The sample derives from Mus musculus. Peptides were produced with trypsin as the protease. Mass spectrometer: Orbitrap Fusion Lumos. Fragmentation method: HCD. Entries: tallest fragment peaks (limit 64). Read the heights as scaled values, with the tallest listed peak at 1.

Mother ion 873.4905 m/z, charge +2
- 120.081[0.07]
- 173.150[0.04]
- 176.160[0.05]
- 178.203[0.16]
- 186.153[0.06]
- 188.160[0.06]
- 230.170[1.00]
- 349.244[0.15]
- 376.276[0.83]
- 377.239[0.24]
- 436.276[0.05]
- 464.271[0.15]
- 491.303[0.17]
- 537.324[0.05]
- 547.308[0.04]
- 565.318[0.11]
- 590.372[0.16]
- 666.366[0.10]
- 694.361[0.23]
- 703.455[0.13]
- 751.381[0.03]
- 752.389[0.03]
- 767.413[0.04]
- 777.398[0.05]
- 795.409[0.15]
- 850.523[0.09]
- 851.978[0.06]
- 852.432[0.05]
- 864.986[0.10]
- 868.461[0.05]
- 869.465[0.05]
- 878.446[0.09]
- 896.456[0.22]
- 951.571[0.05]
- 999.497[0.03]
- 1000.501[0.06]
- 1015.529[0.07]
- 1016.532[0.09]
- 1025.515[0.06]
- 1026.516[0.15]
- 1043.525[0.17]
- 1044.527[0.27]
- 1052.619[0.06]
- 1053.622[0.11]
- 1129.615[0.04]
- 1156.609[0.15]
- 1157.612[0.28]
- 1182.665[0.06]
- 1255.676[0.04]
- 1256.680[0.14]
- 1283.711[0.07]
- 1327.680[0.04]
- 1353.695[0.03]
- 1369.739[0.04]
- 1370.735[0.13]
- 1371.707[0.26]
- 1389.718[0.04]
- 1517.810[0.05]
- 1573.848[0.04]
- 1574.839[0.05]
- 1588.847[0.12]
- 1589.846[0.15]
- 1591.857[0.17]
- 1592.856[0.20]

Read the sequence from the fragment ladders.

The 2+ precursor ion, m/z 873.4905, has neutral mass 1744.966 Da.

y ions: C-terminus first, starting mass water plus a proton (19.018):
y1 376.276: +357.258 = K(+229.16)
y2 491.303: +115.027 = D
y3 590.372: +99.069 = V
y4 703.455: +113.083 = L/I
y5 850.523: +147.068 = F
y6 951.571: +101.048 = T
y7 1052.619: +101.048 = T
y ion 1369.739: +317.120 = tentatively M + W, order unknown
Intact peptide (MH+) less the final y ion: 376.23 = F with the terminal +229.16

b ladder from the N-terminus, baseline proton = 1.007:
b1 377.239: +376.232 = F with the terminal +229.16
b2 464.271: +87.032 = S
b3 565.318: +101.047 = T
b4 694.361: +129.043 = E
b5 795.409: +101.048 = T
b6 896.456: +101.047 = T
b7 1043.525: +147.069 = F
b8 1156.609: +113.084 = L/I
b9 1255.676: +99.067 = V
Whole peptide (MH+, less water) minus the last b ion: 472.29 = tentatively D + K(+229.16), order unknown

The peptide in the match is [TMT6plex]-FSTETTFLVDK[TMT6plex], at 1744.965 Da by calculation. Telling L from I takes more than these masses.

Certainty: 0.99
Peak annotations: immonium F (120.081) | intact tag (230.170) | a1 (349.244) | y1 (376.276) | b1 (377.239) | a2 (436.276) | b2 (464.271) | y2 (491.303) | a3 (537.324) | b3-H2O (547.308) | b3 (565.318) | y3 (590.372) | a4 (666.366) | b4 (694.361) | y4 (703.455) | a5 (767.413) | b5-H2O (777.398) | b5 (795.409) | y5 (850.523) | a6 (868.461) | b6-H2O (878.446) | b6 (896.456) | y6 (951.571) | a7 (1015.529) | b7-H2O (1025.515) | b7 (1043.525) | y7 (1052.619) | b8 (1156.609) | b9 (1255.676) | y10 (1369.739)